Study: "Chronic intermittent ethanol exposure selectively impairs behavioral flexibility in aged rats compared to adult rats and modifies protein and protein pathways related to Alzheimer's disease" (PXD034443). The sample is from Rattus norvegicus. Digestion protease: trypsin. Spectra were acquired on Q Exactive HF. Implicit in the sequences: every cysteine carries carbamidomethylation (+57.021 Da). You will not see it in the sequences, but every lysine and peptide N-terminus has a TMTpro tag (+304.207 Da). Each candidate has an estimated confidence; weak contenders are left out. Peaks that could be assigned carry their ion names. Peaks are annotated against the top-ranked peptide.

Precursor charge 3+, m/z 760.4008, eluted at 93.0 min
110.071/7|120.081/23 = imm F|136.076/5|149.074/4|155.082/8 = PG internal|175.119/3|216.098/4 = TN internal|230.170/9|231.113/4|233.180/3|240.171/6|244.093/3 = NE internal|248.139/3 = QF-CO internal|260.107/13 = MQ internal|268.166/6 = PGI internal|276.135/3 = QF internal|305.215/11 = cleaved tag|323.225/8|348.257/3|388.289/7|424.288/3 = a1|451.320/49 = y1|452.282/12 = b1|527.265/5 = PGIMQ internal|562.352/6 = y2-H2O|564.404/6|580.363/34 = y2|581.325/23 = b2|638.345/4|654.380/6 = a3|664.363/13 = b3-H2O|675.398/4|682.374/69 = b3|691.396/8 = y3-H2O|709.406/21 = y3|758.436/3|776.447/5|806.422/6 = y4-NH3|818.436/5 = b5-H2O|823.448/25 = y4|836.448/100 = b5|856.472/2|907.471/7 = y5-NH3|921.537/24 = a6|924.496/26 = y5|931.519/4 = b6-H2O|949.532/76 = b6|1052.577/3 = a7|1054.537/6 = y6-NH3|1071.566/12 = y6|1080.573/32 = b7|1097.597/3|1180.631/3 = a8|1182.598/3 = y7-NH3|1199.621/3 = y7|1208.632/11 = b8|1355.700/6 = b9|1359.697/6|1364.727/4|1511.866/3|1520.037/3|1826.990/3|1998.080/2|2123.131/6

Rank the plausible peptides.
FETPGIMQFTNEEK (confidence 99%)

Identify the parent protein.
2-oxoglutarate dehydrogenase complex component E1 (Ogdh, Q5XI78), residues 238 to 251.